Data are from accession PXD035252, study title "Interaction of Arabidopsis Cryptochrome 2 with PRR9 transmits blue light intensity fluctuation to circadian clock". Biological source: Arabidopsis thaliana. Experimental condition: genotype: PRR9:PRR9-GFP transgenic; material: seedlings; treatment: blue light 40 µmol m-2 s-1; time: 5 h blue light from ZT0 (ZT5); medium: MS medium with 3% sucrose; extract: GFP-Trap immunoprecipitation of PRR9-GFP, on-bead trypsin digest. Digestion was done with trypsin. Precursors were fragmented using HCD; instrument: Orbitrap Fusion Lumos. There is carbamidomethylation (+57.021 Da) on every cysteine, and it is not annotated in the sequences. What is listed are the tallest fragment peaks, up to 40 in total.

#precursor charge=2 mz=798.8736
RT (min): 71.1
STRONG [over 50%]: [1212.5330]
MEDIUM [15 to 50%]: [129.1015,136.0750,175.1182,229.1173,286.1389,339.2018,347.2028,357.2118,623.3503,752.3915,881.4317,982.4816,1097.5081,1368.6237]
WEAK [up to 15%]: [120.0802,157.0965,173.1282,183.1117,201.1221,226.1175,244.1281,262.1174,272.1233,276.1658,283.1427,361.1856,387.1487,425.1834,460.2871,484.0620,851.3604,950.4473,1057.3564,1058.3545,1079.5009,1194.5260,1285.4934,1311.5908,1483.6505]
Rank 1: LDGVDDTEEYLATR (confidence 0.99)
PTMs: none
Calculated mass: 1595.7315 Da
Mass error: +0.7 ppm
Matched intensity: 77%
Precursor neutral mass: 1595.733 Da
Fragment ions:
y10	1212.5330
b3	286.1389
y8	982.4816
y9	1097.5081
b2	229.1173
GV-CO internal	129.1015
y7	881.4317
y6	752.3915
y5	623.3503
immonium Y	136.0750
y1	175.1182
y12	1368.6237
y3	347.2028
y4	460.2871
a2	201.1221
y2	276.1658
y10-H2O	1194.5260
GV internal	157.0965
DGV internal	272.1233
y13	1483.6505
DGVD internal	387.1487
y11	1311.5908
y9-H2O	1079.5009